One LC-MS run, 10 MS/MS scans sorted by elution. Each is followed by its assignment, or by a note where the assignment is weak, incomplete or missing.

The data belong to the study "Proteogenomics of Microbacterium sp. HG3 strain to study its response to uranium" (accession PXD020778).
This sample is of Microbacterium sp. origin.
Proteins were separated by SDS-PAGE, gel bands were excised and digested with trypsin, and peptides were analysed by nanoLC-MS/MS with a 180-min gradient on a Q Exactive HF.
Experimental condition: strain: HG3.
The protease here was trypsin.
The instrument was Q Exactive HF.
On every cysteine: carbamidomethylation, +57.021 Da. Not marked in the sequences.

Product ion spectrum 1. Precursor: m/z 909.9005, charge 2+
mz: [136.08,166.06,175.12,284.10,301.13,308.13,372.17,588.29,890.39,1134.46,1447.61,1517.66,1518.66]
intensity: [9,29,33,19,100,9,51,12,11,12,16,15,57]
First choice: YHAAEIEDWDEFHR selected as M+1
Certainty: 0.90
Assigned peaks: y1 175.12; y4 588.29; y12 1517.66; b2 301.13; b3 372.17; immonium Y 136.08; y12 isotope 1518.66

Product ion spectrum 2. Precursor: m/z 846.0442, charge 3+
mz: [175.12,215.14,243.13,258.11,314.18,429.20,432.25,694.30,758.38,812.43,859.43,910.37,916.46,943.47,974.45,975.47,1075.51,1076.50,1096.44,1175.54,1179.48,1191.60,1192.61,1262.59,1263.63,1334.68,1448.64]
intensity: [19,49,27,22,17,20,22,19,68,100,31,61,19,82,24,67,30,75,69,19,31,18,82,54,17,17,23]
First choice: RPTSGELAMYSVM[+15.9949]WSEHCSYK selected as M+1
Certainty: 0.85
Assigned peaks: y5 694.30; y7 910.37; y8 1096.44; b8 812.43; b9 943.47; y9-CH4SO 1179.48; b11-H2O 1175.54

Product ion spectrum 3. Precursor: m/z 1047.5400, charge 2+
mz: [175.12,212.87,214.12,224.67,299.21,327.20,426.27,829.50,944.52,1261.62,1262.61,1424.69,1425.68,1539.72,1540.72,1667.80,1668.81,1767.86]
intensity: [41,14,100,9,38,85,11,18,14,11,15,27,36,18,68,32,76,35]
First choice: AAALVKDYSDDDIWNLKR selected as M+1
Certainty: 0.99
Assigned peaks: y1 175.12; y6 829.50; y7 944.52; y10 1261.62; y11 1424.69; y12 1539.72; y13 1667.80; b3 214.12; b4 327.20; b5 426.27; a4 299.21; y12 isotope 1540.72; y13 isotope 1668.81

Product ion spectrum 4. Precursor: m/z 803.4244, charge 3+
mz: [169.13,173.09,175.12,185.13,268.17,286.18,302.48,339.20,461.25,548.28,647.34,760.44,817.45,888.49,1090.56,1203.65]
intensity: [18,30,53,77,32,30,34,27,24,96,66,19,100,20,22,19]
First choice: ALTAQGFTREELSNAGLVSTGQR selected as M+2
Certainty: 0.70
Alternative assignments: ALTAQGFTREELSN[+0.9840]AGLVSTGQR selected as M+1 [0.15]
Assigned peaks under the best match: y1 175.12; y4 461.25; y5 548.28; y6 647.34; y7 760.44; y8 817.45; y9 888.49; b2 185.13; b3 286.18; b3-H2O 268.17; b4-H2O 339.20; int. TA 173.09

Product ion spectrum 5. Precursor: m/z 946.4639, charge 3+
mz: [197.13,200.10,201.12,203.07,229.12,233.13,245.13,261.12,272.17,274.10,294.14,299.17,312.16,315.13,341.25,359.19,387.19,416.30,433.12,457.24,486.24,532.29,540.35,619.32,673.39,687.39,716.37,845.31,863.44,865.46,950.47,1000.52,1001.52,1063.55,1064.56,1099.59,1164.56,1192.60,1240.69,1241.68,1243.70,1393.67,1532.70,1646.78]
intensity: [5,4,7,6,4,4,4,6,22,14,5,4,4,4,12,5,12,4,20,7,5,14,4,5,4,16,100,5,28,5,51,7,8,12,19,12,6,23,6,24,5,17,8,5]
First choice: KLVAQM[+15.9949]PSEVSDDDIEISFPSPYPR selected as M+1
Certainty: 0.99
Assigned peaks: y2 272.17; y4 532.29; y5 619.32; y6 716.37; y7 863.44; y8 950.47; y9 1063.55; y10 1192.60; b3 341.25; b5 540.35; b6 687.39; b9 1000.52; b10 1099.59; int. AQ 200.10; int. IS 201.12; int. SD 203.07; int. EV 229.12; int. PY-CO 233.13; int. PY 261.12; int. VAQ 299.17; int. SDDD 433.12; b9 isotope 1001.52; y9 isotope 1064.56

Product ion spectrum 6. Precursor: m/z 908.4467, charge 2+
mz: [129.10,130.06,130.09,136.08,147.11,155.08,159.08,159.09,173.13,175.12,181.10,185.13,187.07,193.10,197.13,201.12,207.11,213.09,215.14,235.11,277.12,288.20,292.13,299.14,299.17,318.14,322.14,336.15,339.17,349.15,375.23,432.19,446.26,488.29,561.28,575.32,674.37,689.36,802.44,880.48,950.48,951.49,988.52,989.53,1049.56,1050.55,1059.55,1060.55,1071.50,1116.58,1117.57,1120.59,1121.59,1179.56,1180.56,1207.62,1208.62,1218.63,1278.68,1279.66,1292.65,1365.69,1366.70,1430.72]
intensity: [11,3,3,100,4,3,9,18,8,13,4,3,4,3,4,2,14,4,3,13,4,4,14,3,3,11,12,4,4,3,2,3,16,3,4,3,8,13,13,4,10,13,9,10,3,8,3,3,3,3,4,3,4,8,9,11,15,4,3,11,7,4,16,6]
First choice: TGYQSASAVFELDGLEK selected as M+1
Certainty: 0.99
Assigned peaks: y1 147.11; y4 446.26; y5 561.28; y6 674.37; y8 950.48; y9 1049.56; y10 1120.59; y11 1207.62; y13 1365.69; b2 159.08; b3 322.14; y1-H2O 129.10; y1-NH3 130.09; b4-H2O 432.19; int. GYQ 349.15; immonium Y 136.08; y8 isotope 951.49; y10 isotope 1121.59; y11 isotope 1208.62; y13 isotope 1366.70

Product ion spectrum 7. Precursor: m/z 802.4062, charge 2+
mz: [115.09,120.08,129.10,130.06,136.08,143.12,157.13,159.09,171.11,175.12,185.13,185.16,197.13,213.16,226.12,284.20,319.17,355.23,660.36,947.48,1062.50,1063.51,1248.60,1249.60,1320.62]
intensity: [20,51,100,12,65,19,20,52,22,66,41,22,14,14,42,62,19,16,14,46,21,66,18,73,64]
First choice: GLIAWDGETVEIGSR selected as M+1
Certainty: 0.99
Assigned peaks: y1 175.12; y3 319.17; y6 660.36; y9 947.48; y10 1062.50; y11 1248.60; b2 171.11; b3 284.20; b4 355.23; a2 143.12; immonium W 159.09; y10 isotope 1063.51; y11 isotope 1249.60

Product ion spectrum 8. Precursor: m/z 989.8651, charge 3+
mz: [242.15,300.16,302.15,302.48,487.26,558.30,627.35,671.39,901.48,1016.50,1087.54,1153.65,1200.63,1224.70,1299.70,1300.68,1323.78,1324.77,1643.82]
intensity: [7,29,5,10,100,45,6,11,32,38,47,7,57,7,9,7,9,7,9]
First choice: GKAQELKDIVAAVGADTVIADTELAPSQR selected as M+1
Certainty: 0.90
Assigned peaks: y4 487.26; y5 558.30; y6 671.39; y8 901.48; y9 1016.50; y10 1087.54; y11 1200.63; y12 1299.70; y16 1643.82; b6 627.35; b11 1153.65; b12 1224.70; b13 1323.78; int. VAA 242.15; int. IAD 300.16

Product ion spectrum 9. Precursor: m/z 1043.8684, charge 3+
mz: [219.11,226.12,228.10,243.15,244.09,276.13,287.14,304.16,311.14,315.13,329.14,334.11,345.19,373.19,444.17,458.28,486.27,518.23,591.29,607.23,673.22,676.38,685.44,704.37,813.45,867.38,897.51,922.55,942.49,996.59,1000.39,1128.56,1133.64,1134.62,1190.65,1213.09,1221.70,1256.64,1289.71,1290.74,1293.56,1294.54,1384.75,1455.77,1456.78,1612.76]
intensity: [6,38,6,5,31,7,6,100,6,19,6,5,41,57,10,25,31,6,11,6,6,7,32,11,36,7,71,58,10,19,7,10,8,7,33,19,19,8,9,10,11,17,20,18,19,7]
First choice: FAPAGFLPSAEERELEKQWEPILADER selected as M+1
Certainty: 0.65
Alternative assignments: FAPAGFLPSAEERELEKQWEPLLADER selected as M+1 [0.25]
Assigned peaks under the best match: y2 304.16; y7 813.45; y8 942.49; y9 1128.56; y10 1256.64; y20++ 1213.09; b2 219.11; b6 591.29; b7 704.37; y2-NH3 287.14; a7 676.38; int. PAG 226.12; int. AGF 276.13; int. PAGF 373.19; int. PAGFL 486.27

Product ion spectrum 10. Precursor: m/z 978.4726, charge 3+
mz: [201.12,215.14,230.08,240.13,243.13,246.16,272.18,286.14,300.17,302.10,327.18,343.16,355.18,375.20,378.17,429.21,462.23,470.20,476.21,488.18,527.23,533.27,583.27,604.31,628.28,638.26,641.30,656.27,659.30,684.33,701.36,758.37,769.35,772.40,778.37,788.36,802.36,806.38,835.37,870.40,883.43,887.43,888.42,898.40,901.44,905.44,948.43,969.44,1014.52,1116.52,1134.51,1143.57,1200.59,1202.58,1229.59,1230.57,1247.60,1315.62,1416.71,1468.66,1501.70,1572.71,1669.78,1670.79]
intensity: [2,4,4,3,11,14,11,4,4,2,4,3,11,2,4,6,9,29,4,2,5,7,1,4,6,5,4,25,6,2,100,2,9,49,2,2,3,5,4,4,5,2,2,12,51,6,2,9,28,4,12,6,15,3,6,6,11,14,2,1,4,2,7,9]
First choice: WIETEFVNDIPAWDGELEAPTAAEAR selected as M+3
Certainty: 0.90
Assigned peaks: y2 246.16; y3 375.20; y14++ 758.37; b2 300.17; b3 429.21; b5 659.30; b6 806.38; b7 905.44; b9 1134.51; b10 1247.60; b5-H2O 641.30; b6-H2O 788.36; b7-H2O 887.43; b9-H2O 1116.52; b10-H2O 1229.59; b10-NH3 1230.57; a2 272.18; a6 778.37